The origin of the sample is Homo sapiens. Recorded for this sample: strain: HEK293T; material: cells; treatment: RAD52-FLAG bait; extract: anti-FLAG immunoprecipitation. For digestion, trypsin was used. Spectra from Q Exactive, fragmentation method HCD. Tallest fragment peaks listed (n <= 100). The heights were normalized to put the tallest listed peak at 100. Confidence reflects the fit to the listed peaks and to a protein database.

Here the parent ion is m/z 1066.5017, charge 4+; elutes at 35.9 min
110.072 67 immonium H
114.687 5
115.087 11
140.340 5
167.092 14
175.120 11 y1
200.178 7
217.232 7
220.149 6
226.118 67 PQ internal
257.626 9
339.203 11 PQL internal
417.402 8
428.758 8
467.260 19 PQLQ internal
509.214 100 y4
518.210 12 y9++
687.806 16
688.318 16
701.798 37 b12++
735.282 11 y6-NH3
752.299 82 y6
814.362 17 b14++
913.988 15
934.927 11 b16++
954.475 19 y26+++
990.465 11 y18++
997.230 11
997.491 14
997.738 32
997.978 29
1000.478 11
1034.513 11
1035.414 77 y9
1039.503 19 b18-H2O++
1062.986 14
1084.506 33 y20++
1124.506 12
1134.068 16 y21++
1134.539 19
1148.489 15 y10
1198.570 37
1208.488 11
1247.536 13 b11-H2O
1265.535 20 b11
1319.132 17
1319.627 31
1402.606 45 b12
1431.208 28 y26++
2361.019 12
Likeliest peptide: YN[+0.9840]SC[+57.0215]RPNMALGHPQLQQVTSPSRPSHAVIPADQDC[+57.0215]SSR, probability 0.60; alternatively YNSC[+57.0215]RPN[+0.9840]MALGHPQLQQVTSPSRPSHAVIPADQDC[+57.0215]SSR, probability 0.25
Localization is not certain.
Taxon: Homo sapiens
Precursor neutral mass: 4261.978 Da